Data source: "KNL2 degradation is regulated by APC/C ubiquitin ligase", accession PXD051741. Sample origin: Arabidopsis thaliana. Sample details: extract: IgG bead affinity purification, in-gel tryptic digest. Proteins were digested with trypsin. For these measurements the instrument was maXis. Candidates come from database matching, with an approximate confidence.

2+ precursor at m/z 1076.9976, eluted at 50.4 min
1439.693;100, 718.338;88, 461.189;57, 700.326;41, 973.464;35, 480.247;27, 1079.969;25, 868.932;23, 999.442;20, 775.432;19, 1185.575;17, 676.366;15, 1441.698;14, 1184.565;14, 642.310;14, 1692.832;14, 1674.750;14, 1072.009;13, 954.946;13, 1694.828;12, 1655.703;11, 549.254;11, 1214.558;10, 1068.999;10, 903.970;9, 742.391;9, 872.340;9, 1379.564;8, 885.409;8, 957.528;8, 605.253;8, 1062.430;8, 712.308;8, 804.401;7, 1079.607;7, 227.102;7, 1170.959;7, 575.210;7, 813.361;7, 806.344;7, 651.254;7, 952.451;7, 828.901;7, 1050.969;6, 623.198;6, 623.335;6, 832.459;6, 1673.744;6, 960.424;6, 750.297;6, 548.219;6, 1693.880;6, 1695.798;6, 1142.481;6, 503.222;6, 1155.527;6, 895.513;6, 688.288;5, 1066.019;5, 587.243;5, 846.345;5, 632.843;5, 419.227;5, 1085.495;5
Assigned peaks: [(461.189, "y_4"), (480.247, "b_5"), (775.432, "b_8"), (676.366, "b_7"), (1692.832, "b_17"), (832.459, "b_9"), (1673.744, "y_16"), (548.219, "y_5")]
Putative peptide: APDPVPVVGTNLDQDSSPESE
Confidence: fairly confident
Theoretical neutral mass: 2151.9808 Da
Mass error: -0.1 ppm
Intensity explained: 17%
Bonds covered: 6 of 20
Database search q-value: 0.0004
Observed mass: 2151.981 Da
Order not shown by the fragments: A1-V5, P6-V7, T10-S16, P18-E21